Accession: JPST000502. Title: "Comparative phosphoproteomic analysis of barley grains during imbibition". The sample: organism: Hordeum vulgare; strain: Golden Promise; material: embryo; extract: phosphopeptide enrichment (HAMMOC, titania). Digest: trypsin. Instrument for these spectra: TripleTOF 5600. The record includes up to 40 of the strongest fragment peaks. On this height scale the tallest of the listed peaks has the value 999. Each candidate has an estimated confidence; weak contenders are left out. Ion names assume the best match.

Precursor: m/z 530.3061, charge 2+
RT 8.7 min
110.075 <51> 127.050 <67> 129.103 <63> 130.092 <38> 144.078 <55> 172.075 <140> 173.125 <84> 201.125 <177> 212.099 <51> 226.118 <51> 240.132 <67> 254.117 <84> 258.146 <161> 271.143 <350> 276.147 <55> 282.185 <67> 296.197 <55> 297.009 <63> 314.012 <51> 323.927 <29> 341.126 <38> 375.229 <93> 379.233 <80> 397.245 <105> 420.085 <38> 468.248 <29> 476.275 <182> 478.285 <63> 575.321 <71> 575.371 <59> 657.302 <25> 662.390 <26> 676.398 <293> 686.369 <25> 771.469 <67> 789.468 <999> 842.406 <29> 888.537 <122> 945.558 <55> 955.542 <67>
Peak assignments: y3 +VEK at 375.23; y4 +T at 476.28; y6 +TV at 676.40; y7 +L at 789.47; y8 +V at 888.54; y9 +G at 945.56; b2 +NG at 172.08; b3 +V at 271.14; y1-H2O at 129.10; y2-H2O at 258.15; y7-H2O at 771.47; b3-NH3 at 254.12; b5-NH3 at 468.25; a2 at 144.08; int TV at 201.13
Sequences that fit:
#1 NGVLTVTVEK, 0.99
Modified residues: none; Elemental formula: C46H82N12O16; Precursor mass error: +0.4 ppm; Explained intensity: 68%; Cleavages seen: 6 of 9; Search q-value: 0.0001; Measured neutral mass: 1058.598 Da; Residues whose order the peaks leave open: T5-V6, V8-K10